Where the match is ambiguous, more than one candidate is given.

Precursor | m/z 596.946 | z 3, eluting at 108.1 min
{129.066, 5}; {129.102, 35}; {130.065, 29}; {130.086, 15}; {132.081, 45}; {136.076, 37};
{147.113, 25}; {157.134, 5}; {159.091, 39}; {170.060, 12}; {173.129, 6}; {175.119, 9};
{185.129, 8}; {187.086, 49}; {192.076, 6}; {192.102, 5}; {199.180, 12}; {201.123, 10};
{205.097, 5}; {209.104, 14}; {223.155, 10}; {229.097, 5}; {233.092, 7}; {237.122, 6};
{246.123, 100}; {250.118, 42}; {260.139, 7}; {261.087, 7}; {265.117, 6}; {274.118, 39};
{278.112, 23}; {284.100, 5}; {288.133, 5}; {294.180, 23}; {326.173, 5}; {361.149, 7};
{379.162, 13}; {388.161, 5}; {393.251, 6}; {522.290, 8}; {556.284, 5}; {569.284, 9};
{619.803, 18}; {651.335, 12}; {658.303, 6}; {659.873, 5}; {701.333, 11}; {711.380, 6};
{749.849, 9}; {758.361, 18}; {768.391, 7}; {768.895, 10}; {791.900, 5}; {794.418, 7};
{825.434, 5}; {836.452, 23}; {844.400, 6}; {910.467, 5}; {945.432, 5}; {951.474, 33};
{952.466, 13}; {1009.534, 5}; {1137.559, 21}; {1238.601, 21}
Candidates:
1) SWNYTWDGKEEVFK, 0.99
Modifications: none; Elemental formula: C84H113N19O25; Monoisotopic mass: 1787.8155 Da; Bonds covered: 11 of 13; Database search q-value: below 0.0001; Protein match: Bet v I/Major latex protein domain-containing protein (At4g23680, A0A178V4S8); Residues: 57-70
Labelled peaks:
a2 246.123
internal-NY-CO 250.118
b2 274.118
W immonium 159.091
Y immonium 136.076
y1-H2O 129.102
y8 951.474
y1 147.113
y7 836.452
internal-NY 278.112
y2 294.180
y9 1137.559
y10 1238.601
y12++ 758.361
y10++ 619.803
y1-NH3 130.086
internal-NYT 379.162
y5 651.335
y11++ 701.333
y12-NH3++ 749.849
y9++ 569.284
y4 522.290
internal-NYT-H2O 361.149
internal-TW-CO 260.139
internal-YT-CO 237.122
internal-YT 265.117
y3 393.251
b3 388.161
y5++ 326.173
internal-TW 288.133

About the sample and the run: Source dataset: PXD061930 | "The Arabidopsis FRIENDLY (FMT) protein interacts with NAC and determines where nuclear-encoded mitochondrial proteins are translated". Organism(s): Arabidopsis thaliana. The sample: material: seedlings; time: 8 days growth, 6 h biotin labelling; medium: liquid medium; extract: streptavidin-purified biotinylated proteins, on-bead trypsin digest. enzyme=trypsin. Acquisition instrument: Q Exactive Plus.